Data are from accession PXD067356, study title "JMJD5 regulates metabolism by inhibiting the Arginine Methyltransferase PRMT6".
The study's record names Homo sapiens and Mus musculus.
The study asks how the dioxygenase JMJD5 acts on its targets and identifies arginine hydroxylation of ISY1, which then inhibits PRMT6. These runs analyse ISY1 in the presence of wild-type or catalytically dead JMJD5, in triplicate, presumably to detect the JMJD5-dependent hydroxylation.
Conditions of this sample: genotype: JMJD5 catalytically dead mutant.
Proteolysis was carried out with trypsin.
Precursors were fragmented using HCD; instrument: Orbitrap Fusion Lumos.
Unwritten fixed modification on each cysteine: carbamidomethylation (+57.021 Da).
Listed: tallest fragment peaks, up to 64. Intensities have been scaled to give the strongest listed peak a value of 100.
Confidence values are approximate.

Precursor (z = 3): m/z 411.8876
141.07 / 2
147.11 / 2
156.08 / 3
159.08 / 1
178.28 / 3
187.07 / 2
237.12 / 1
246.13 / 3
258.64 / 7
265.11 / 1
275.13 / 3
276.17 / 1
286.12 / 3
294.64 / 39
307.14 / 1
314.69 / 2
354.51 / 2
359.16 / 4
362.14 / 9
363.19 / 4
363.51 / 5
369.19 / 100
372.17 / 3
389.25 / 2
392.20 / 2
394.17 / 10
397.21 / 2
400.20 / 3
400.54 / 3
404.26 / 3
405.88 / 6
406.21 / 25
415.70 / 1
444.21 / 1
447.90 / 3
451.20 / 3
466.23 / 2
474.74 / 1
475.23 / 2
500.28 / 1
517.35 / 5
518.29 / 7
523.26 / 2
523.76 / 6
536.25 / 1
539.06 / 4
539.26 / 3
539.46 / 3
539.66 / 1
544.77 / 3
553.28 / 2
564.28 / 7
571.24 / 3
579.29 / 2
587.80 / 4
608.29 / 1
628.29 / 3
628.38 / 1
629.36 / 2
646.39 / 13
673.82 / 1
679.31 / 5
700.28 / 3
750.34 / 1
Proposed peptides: {"RRCDELTRK": "near certain"}
Modifications: only the fixed ones
Calculated mass: 1232.6408 Da
Matched intensity: 33%
Cleavages seen: 6 of 8
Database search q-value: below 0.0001
Stretches of unproven order: R1-C3
Annotated peaks: 147.11 y1, 237.12 b3++, 286.12 b4-NH3++, 294.64 b4++, 314.69 y5-H2O++, 359.16 b5++, 404.26 y3, 405.88 precursor-H2O+++, 406.21 precursor-NH3+++, 415.70 b6++, 466.23 b7++, 500.28 int ELTR, 517.35 y4, 571.24 b4-NH3, 628.38 y5-H2O, 629.36 y5-NH3, 646.39 y5, 700.28 b5-NH3